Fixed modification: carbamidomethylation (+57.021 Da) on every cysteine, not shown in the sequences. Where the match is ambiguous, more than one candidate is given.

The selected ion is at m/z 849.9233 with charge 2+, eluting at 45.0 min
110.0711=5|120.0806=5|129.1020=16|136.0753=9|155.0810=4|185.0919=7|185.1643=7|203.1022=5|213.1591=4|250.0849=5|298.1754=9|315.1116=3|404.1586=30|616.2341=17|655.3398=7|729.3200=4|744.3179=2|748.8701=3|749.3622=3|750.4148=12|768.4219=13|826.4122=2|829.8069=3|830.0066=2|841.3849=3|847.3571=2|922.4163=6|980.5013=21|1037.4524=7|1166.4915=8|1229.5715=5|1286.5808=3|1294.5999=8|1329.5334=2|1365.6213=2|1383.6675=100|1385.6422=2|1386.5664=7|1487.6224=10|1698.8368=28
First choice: TTIPGPSSTKIPDPGCA (99%)
Molecular formula: C72H119N19O26S
Error: +1.5 ppm
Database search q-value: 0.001
Species: Mus musculus
Stretches of unproven order: P6-K10, P12-D13, P14-G15, C16-A17
What each peak is: y2 (250.0849), y4 (404.1586), y6 (616.2341), y7 (729.3200), y12 (1229.5715), y13 (1286.5808), y14 (1383.6675), y15^2 (748.8701), b2 (203.1022), y14-H2O (1365.6213), b2-H2O (185.0919), b3-H2O (298.1754), prec (1698.8368), PG internal (155.0810), PGC internal (315.1116)

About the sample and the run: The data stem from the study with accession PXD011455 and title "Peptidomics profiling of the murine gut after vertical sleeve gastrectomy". The sample was taken from Mus musculus. The sample: extract: 80% acetonitrile supernatant, HLB solid phase extraction, reduced and alkylated peptides. No protease digestion was performed before the peptides were measured. The mass spectrometer used for acquisition was Q Exactive.